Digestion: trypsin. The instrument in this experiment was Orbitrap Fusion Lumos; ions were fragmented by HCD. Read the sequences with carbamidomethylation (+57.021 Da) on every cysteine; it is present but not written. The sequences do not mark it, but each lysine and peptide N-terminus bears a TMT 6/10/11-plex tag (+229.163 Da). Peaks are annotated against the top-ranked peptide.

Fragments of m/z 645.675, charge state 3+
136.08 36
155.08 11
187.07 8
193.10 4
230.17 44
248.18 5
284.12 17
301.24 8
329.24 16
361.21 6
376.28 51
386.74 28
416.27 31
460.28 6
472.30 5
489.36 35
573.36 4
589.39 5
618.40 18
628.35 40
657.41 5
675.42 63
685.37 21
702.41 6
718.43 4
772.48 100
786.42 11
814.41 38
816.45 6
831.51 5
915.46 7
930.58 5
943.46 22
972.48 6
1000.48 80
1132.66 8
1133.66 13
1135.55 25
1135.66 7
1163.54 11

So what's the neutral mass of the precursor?
Result 1934.003 Da; calc: (m/z − 1.00728) × 3.

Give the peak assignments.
[(136.08, "immonium Y"), (155.08, "int(PG)"), (187.07, "int(GE)"), (230.17, "whole tag"), (284.12, "int(PGE)"), (301.24, "a1"), (329.24, "b1"), (376.28, "y1"), (386.74, "y5++"), (416.27, "b2"), (489.36, "y2"), (618.40, "y3"), (628.35, "b4"), (657.41, "y4-H2O"), (675.42, "y4"), (685.37, "b5"), (772.48, "y5"), (786.42, "a6"), (814.41, "b6"), (915.46, "a7"), (943.46, "b7"), (972.48, "a8"), (1000.48, "b8"), (1135.55, "a9"), (1163.54, "b9")]

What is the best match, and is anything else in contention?
1. VSPDGEEGYPGELK | 99%